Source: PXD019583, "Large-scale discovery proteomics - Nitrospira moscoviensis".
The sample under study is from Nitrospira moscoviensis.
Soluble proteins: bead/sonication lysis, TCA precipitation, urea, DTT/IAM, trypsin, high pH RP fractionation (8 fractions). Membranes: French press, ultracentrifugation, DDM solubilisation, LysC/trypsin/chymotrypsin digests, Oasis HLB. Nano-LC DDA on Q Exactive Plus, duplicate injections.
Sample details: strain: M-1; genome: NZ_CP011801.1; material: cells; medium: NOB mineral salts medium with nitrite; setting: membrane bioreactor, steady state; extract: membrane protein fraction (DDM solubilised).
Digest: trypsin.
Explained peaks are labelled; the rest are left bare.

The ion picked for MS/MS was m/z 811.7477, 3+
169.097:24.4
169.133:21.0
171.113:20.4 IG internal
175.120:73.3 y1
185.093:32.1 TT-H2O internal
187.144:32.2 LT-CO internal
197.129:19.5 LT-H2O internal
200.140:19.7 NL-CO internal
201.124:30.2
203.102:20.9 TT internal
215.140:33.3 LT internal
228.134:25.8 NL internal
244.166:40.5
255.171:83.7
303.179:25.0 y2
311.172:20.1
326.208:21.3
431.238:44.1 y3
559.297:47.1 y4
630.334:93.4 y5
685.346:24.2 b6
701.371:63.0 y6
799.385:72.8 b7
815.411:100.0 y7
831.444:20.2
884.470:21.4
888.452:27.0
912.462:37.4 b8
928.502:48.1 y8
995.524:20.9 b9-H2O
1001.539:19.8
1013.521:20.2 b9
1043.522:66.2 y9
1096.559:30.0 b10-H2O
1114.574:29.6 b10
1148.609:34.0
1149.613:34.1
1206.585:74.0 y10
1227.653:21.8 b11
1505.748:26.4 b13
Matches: {"GRDIGWNLTTLYDLNAAQQQR": "99%"}
Mods: none
Theoretical neutral mass: 2432.2197 Da
Mass error: +0.7 ppm
Explained intensity: 74%
Bond coverage: 15 of 20
From protein: Uncharacterized protein (NITMOv2_1890, A0A0K2GBI1)
Protein positions: 173-193
Stretches of unproven order: G1-W6